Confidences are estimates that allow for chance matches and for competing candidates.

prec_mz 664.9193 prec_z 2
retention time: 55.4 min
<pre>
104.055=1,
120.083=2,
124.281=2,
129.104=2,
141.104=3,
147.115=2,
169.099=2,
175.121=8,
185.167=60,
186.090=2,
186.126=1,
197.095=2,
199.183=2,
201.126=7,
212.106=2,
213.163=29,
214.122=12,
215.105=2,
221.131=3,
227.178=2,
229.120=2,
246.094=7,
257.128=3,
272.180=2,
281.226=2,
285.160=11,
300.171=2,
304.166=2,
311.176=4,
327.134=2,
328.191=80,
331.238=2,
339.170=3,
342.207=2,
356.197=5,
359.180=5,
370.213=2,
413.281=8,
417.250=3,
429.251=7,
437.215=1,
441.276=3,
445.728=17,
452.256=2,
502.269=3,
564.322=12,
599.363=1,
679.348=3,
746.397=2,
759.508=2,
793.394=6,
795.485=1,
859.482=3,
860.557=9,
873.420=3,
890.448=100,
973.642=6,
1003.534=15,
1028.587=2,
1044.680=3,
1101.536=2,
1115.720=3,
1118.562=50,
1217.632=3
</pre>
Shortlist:
1. VNAAITTTLLLAK	90%
Formula: C60H109N15O18; Error: +12.4 ppm; Explained intensity: 13%; Bonds covered: 7 of 12; Precursor neutral mass: 1327.824 Da
Fragment assignments:
<pre>
104.055=1 unassigned,
120.083=2 unassigned,
124.281=2 unassigned,
129.104=2 y1-H2O,
141.104=3 unassigned,
147.115=2 y1,
169.099=2 unassigned,
175.121=8 unassigned,
185.167=60 unassigned,
186.090=2 unassigned,
186.126=1 a2,
197.095=2 b2-NH3,
199.183=2 unassigned,
201.126=7 y2-NH3,
212.106=2 unassigned,
213.163=29 unassigned,
214.122=12 b2,
215.105=2 unassigned,
221.131=3 unassigned,
227.178=2 unassigned,
229.120=2 unassigned,
246.094=7 unassigned,
257.128=3 unassigned,
272.180=2 unassigned,
281.226=2 unassigned,
285.160=11 b3,
300.171=2 unassigned,
304.166=2 unassigned,
311.176=4 unassigned,
327.134=2 unassigned,
328.191=80 unassigned,
331.238=2 y3,
339.170=3 b4-NH3,
342.207=2 unassigned,
356.197=5 b4,
359.180=5 unassigned,
370.213=2 unassigned,
413.281=8 unassigned,
417.250=3 unassigned,
429.251=7 unassigned,
437.215=1 unassigned,
441.276=3 unassigned,
445.728=17 unassigned,
452.256=2 b5-NH3,
502.269=3 unassigned,
564.322=12 unassigned,
599.363=1 unassigned,
679.348=3 unassigned,
746.397=2 unassigned,
759.508=2 y7,
793.394=6 unassigned,
795.485=1 unassigned,
859.482=3 unassigned,
860.557=9 y8,
873.420=3 unassigned,
890.448=100 unassigned,
973.642=6 y9,
1003.534=15 unassigned,
1028.587=2 unassigned,
1044.680=3 y10,
1101.536=2 unassigned,
1115.720=3 y11,
1118.562=50 unassigned,
1217.632=3 unassigned
</pre>
Apparently also in the isolation window: LVDLPNDFLER (2+), giving 175.121 (y1) | 213.163 (b2) | 304.166 (y2) | 328.191 (b3) | 417.250 (y3) | 441.276 (b4) | 564.322 (y4) | 679.348 (y5) | 793.394 (y6) | 890.448 (y7) | 1003.534 (y8) | 1118.562 (y9) | 1217.632 (y10)

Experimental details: Enzymatic digestion was performed using trypsin. The instrument was Q Exactive HF-X, and the fragmentation method was HCD.